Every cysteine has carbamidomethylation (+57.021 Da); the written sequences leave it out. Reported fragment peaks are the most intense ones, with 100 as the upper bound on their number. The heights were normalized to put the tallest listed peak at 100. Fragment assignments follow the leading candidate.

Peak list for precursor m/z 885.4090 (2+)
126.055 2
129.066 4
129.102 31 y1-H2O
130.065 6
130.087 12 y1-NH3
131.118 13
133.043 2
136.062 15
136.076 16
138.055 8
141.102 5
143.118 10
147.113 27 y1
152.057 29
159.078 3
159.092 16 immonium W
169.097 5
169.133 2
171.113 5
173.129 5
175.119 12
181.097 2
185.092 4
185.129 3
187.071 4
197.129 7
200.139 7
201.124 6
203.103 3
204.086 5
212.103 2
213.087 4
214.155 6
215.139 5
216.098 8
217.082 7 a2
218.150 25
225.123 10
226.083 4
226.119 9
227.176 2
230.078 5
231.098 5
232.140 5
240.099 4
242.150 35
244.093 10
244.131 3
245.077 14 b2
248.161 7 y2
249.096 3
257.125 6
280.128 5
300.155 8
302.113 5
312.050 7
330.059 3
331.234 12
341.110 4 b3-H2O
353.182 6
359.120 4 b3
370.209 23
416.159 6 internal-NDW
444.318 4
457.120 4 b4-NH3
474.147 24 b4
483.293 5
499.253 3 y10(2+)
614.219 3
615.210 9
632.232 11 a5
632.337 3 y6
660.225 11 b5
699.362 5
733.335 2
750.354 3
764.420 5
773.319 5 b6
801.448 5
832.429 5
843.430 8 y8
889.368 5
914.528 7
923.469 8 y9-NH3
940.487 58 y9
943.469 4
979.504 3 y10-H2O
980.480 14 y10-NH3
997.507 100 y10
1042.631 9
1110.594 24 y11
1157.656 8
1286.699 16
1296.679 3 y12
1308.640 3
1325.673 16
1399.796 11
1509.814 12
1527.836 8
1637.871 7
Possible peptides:
  DQ(deam)NDWIGPPNNNGVTK: 0.70
  DQN(deam)DWIGPPNNNGVTK: 0.30

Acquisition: The sample analysed here came from Mus musculus. Experimental condition: strain: NOD; material: pancreatic islets. The digestion used trypsin. Instrument: timsTOF. The software merged each recognised isotope cluster into one peak at charge 1.